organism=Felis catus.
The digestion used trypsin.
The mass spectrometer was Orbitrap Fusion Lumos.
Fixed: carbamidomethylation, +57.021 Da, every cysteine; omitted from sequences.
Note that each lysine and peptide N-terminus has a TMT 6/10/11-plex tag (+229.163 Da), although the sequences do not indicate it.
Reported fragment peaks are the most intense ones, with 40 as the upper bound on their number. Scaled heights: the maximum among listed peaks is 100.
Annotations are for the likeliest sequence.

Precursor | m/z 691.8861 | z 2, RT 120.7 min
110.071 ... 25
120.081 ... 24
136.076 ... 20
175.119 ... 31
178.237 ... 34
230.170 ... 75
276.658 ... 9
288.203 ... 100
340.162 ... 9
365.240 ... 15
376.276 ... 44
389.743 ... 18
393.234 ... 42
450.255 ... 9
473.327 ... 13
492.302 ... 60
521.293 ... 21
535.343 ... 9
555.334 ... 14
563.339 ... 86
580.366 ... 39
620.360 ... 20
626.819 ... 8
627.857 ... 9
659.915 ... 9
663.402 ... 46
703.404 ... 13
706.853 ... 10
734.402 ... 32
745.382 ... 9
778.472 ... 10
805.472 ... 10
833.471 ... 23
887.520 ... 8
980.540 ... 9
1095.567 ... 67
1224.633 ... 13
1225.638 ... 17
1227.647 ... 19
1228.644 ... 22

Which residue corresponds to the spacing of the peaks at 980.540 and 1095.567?
Spacing 115.027 -> aspartate (D), residue mass 115.027.

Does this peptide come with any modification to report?
Modifications to report: none.

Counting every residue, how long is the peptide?
The peptide has 10 residues.

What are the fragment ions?
y1 +R at 175.119, y2 +I at 288.203, b2 +GY at 450.255, b3 +A at 521.293, b4 +V at 620.360, b5 +N at 734.402, b6 +V at 833.471, b7 +F at 980.540, b8 +D at 1095.567, a6 at 805.472, imm F at 120.081, imm Y at 136.076, cleaved tag at 230.170

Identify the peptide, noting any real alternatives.
GYAVNVFDIR
Estimated confidence: 98%

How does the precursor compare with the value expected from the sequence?
Calculated m/z: 691.8851; error: +1.4 ppm.

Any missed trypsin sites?
Zero.